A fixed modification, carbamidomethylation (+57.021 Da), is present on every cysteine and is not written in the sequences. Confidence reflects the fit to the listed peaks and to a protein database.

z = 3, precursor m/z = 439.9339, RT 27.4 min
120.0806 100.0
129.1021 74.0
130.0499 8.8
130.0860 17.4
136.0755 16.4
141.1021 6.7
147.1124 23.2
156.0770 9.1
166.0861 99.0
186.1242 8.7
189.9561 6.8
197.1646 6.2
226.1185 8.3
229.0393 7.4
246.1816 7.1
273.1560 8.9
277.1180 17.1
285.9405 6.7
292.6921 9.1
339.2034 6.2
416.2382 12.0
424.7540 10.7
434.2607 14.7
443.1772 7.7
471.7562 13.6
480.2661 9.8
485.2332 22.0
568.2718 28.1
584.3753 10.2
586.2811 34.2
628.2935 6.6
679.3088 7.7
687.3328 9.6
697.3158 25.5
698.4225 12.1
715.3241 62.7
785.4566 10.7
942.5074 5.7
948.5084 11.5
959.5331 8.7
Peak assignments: 147.11: y1 +K; 246.18: y2 +V; 584.38: y5 +PQI; 292.69: y5++; 698.42: y7 +GG; 785.46: y8 +S; 948.51: y9 +Y; 339.20: b6++; 416.24: b8++ +GP; 959.53: b9 +Q; 480.27: b9++; 129.10: y1-H2O; 130.09: y1-NH3; 942.51: b9-NH3; 471.76: b9-NH3++; 434.26: precursor-NH3+++; 136.08: Y immonium
Best hit: KIKYSGGPQIVK
How sure: 99%
Modified residues: none; Mass error: -1.3 ppm; Matched intensity: 34%; Cleavages seen: 9 of 11; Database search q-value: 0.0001; Neutral mass: 1316.780 Da; Stretches of unproven order: K1-K3

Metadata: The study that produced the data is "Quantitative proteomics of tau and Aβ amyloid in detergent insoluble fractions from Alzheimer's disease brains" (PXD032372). The biological source of the sample is Homo sapiens. Conditions of this sample: material: frontal cortex; clinical group: Alzheimer's disease. enzyme=Lys-N. Instrument and fragmentation method: Orbitrap Eclipse, HCD.